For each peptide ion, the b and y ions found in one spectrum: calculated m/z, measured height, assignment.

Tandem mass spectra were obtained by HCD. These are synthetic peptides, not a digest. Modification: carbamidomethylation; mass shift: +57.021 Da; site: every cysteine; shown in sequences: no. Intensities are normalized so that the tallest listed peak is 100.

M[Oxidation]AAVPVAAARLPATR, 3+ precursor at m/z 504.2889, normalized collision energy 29
175.1190 2 y1+
219.0798 18 b2+
290.1169 13 b3+
389.1853 4 b4+
444.2565 1 y4+
463.7802 3 y9++
513.3143 3 y10++
561.8408 100 y11++
611.3749 31 y12++
646.8935 48 y13++
682.4120 14 y14++

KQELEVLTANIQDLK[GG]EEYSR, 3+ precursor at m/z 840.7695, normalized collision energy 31
175.1190 18 y1+
257.1608 7 b2+
262.1510 23 y2+
386.2034 11 b3+
420.7449 7 b7++
425.2143 30 y3+
463.2223 13 y6++
471.2687 32 b8++
499.2875 17 b4+
519.7643 18 y7++
554.2569 35 y4+
563.8088 15 b10++
577.2778 10 y8++
620.3508 21 b11++
628.3301 29 b5+
641.3071 15 y9++
683.2995 99 y5+
697.8492 18 y10++
727.3985 55 b6+
741.8936 6 b13++
754.8706 12 y11++
790.3892 12 y12++
840.4825 98 b7+
897.4550 17 y14++
925.4374 77 y6+
941.5302 40 b8+
946.9893 6 y15++
1012.5673 40 b9+
1038.5215 43 y7+
1126.6102 70 b10+
1153.5483 100 y8+
1239.6943 21 b11+
1281.6069 98 y9+
1394.6910 15 y10+
1482.7799 6 b13+
1508.7340 9 y11+
1579.7711 7 y12+
1680.8187 6 y13+

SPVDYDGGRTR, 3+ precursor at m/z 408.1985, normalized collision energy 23
185.0921 21 b2+
273.6590 29 y5++
284.1605 5 b3+
331.1725 3 y6++
399.1874 3 b4+
412.7041 33 y7++
470.2176 78 y8++
519.7518 100 y9++
524.7383 2 b10++
568.2782 14 y10++

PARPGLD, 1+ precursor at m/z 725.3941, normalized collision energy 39
169.0972 12 b2+
247.1288 2 y2+
325.1983 100 b3+
401.2031 59 y4+
479.2725 4 b5+
557.3042 7 y5+
592.3566 39 b6+
628.3413 5 y6+

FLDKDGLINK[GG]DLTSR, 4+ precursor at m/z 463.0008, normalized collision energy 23
175.1190 3 y1+
182.1030 3 y3++
238.6450 6 y4++
261.1598 18 b2+
262.1510 16 y2+
363.1987 71 y3+
395.2107 8 b7++
417.2274 15 y6++
420.2312 6 b10+++
449.2405 10 y11+++
451.7527 4 b8++
458.5735 14 b11+++
474.2489 51 y7++
476.2827 37 y4+
491.9388 5 y12+++
496.2682 10 b12+++
530.2812 100 y13+++
530.7909 33 y8++
567.9758 63 y14+++
591.3097 30 y5+
629.8431 4 b10++
673.3572 7 y11++
676.3301 7 b6+
687.3566 9 b11++
743.8986 4 b12++
789.4141 35 b7+
902.4982 4 b8+
947.4905 4 y7+

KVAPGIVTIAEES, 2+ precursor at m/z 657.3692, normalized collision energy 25
106.0499 24 y1+
228.1707 10 b2+
235.0925 76 y2+
299.2078 100 b3+
333.2209 1 b7++
364.1351 28 y3+
383.7447 18 b8++
396.2605 3 b4+
435.1722 31 y4+
440.2867 22 b9++
453.2820 3 b5+
475.8053 52 b10++
540.3266 42 b11++
548.2562 7 y5+
566.3661 51 b6+
604.8479 28 b12++
649.3039 16 y6+
665.4344 45 b7+
766.4822 25 b8+
879.5662 58 b9+
950.6033 51 b10+
1015.5306 30 y10+
1079.6459 73 b11+
1086.5677 4 y11+
1208.6885 4 b12+

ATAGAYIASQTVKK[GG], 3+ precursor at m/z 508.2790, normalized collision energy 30
131.0815 2 y1++
173.0921 60 b2+
244.1292 2 b3+
261.1557 25 y1+
295.1870 1 y4++
301.1506 16 b4+
359.2163 3 y5++
372.1878 14 b5+
389.2507 57 y2+
402.7323 8 y6++
438.2509 7 y7++
488.3191 31 y3+
494.7929 8 y8++
535.2511 15 b6+
576.3246 10 y9++
589.3668 65 y4+
611.8431 6 y10++
631.8406 32 b13++
640.3539 9 y11++
648.3351 13 b7+
675.8724 9 y12++
717.4254 18 y5+
719.3723 4 b8+
804.4574 79 y6+
875.4945 100 y7+
988.5786 27 y8+
1151.6418 4 y9+

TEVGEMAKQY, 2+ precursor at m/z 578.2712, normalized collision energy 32
182.0812 18 y1+
231.0975 100 b2+
310.1397 8 y2+
330.1660 6 b3+
387.1874 2 b4+
423.7049 3 b8++
438.2347 16 y3+
509.2718 9 y4+
516.2300 3 b5+
640.3123 9 y5+
769.3549 4 y6+
826.3763 26 y7+
925.4448 20 y8+
974.4612 4 b9+
1054.4874 1 y9+

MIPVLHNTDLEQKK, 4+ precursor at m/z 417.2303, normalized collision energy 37
147.1128 100 y1+
245.1318 33 b2+
275.2078 63 y2+
323.2001 10 y5++
403.2664 30 y3+
532.3090 33 y4+
556.7884 53 y9++
613.3304 13 y10++
645.3930 37 y5+
662.8646 3 y11++
760.4199 30 y6+
861.4677 20 y7+
975.5106 43 y8+
1112.5695 7 y9+

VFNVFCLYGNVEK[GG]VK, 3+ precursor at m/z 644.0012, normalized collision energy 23
147.1128 5 y1+
246.1812 4 y2+
247.1441 29 b2+
358.7187 2 y5++
361.1870 18 b3+
444.2509 6 y7++
460.2554 13 b4+
488.3191 5 y3+
525.7825 9 y8++
582.3246 4 y9++
607.3239 4 b5+
617.3617 26 y4+
662.3399 14 y10++
716.4301 9 y5+
735.8741 50 y11++
767.3545 7 b6+
785.4083 21 y12++
830.4730 7 y6+
842.4298 100 y13++
842.9113 72 b13++
880.4386 11 b7+
887.4945 29 y7+
915.9640 28 y14++
1043.5020 3 b8+
1050.5579 14 y8+
1163.6418 4 y9+
1214.5663 3 b10+
1323.6726 3 y10+

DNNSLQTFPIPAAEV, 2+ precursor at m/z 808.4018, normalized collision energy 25
118.0863 1 y1+
230.0771 1 b2+
247.1288 5 y2+
318.1660 7 y3+
344.1201 1 b3+
389.2031 1 y4+
431.1521 5 b4+
486.2558 100 y5+
544.2361 4 b5+
672.2947 6 b6+
696.3926 36 y7+
773.3424 10 b7+
843.4611 15 y8+
920.4108 16 b8+
944.5088 7 y9+
1072.5674 4 y10+
1130.5476 19 b10+
1298.6376 3 b12+

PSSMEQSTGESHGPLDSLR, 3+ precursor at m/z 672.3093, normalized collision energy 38
175.1190 33 y1+
185.0921 23 b2+
272.1241 23 b3+
288.2030 6 y2+
375.2350 60 y3+
403.1646 2 b4+
447.7432 13 y8++
490.2620 9 y4+
491.2592 6 y9++
532.2072 3 b5+
584.2913 7 y11++
603.3461 2 y5+
634.8151 8 y12++
678.3311 15 y13++
700.3988 40 y6+
742.3604 3 y14++
757.4203 100 y7+
806.8817 6 y15++
872.4020 5 y16++
894.4792 28 y8+
915.9180 2 y17++
959.4340 2 y18++
981.5112 27 y9+
1110.5538 7 y10+
1167.5753 17 y11+
1268.6229 14 y12+
1355.6550 12 y13+
1483.7135 3 y14+

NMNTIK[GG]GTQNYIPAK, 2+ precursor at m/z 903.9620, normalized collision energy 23
147.1128 5 y1+
246.0907 6 b2+
315.2027 100 y3+
428.2867 10 y4+
461.1813 13 b4+
673.8750 5 y11++
781.4203 20 y13++
816.4033 19 b6+
833.4516 5 y7+
846.9406 18 y14++
934.4993 6 y8+
991.5208 41 y9+
1233.6586 34 y10+
1346.7427 6 y11+
1379.6372 6 b11+
1447.7904 7 y12+
1492.7213 45 b12+